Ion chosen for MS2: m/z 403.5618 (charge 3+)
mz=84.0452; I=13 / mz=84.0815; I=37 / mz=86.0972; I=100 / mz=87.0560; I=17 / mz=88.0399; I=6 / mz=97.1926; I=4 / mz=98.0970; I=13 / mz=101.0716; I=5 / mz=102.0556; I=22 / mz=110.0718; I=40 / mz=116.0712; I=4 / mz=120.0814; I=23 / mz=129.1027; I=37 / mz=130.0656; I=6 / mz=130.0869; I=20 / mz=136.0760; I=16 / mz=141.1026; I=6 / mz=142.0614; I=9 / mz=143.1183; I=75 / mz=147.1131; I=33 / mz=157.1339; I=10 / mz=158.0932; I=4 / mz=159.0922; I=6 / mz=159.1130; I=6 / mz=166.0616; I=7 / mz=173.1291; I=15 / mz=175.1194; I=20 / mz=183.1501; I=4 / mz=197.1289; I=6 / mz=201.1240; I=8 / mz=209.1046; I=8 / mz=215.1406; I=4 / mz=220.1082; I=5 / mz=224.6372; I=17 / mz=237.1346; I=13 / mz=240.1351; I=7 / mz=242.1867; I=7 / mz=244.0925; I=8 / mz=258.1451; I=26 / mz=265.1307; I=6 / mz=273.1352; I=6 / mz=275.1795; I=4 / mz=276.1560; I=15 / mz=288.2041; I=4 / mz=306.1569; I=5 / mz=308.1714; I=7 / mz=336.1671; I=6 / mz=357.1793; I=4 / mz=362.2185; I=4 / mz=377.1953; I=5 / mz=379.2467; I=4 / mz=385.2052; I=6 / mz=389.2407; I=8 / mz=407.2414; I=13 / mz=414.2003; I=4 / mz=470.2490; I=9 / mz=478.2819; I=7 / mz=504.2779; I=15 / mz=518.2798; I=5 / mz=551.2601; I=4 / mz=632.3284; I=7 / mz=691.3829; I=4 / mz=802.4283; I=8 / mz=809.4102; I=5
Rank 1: (cam)-LVHAVNEIEK
Estimated confidence: 70%
Alternatives: anything else, probability 30%
Neutral mass: 1207.664 Da
Fragment assignments: y1 147.11, y2 276.16, y3 389.24, y4 518.28, y5 632.33, y7 802.43, y8²⁺ 470.25, b3 407.24, b4 478.28, b6 691.38, y1-H2O 129.10, y1-NH3 130.09, y2-H2O 258.15, y2-NH3²⁺ 130.07, a1 143.12, a2 242.19, a3 379.25, internal-HA 209.10, internal-VH 237.13, internal-NE 244.09, internal-VHA 308.17, internal-NEI 357.18, internal-AVNE 414.20, immonium E-H2O 84.05, immonium K-NH3 84.08, immonium L/I 86.10, immonium N 87.06, immonium E 102.06, immonium H 110.07

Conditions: Protease: trypsin. What were the spectra measured on? Q Exactive HF.